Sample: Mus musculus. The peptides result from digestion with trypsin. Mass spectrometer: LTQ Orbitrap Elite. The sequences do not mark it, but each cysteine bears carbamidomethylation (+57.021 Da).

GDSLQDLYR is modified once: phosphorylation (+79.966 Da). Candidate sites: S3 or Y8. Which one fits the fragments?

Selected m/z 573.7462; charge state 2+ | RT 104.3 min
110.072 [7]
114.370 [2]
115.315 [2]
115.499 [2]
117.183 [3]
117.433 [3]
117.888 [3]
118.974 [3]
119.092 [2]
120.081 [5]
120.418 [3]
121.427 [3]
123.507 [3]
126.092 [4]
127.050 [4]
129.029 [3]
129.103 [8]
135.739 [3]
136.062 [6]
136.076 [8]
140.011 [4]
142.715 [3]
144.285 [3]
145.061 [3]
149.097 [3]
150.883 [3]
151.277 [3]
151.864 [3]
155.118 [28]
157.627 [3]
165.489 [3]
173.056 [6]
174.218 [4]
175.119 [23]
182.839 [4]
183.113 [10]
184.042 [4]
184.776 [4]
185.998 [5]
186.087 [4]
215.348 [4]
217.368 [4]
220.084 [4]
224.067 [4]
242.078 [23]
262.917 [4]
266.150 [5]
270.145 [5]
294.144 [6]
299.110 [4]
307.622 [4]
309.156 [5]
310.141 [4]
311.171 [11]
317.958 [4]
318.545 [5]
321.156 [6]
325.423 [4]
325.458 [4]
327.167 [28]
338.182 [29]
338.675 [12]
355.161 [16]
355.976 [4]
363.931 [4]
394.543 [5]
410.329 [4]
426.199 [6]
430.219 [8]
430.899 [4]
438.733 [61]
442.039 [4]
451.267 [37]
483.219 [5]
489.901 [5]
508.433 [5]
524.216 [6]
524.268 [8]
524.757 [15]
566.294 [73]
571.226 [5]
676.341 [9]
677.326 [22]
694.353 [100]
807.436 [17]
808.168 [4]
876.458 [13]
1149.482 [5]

S3 carries the modification: GDS(ph)LQDLYR. y3 at 451.267, y4 at 566.294 and y5 at 694.353 can be matched with the modification on S3, but not with it on Y8.

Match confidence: secure, 99%
Annotated peaks: 694.353 = y5, 566.294 = y4, 438.733 = y7-H3PO4++, 451.267 = y3, 338.182 = y2, 242.078 = b3-H3PO4, 175.119 = y1, 677.326 = y5-NH3, 807.436 = y6, 355.161 = b4-H3PO4, 524.757 = prec-H3PO4++, 876.458 = y7-H3PO4, 338.675 = y5-H2O++, 676.341 = y5-H2O, 136.076 = Y immonium, 321.156 = y2-NH3, 173.056 = b2, 483.219 = b5-H3PO4, 145.061 = a2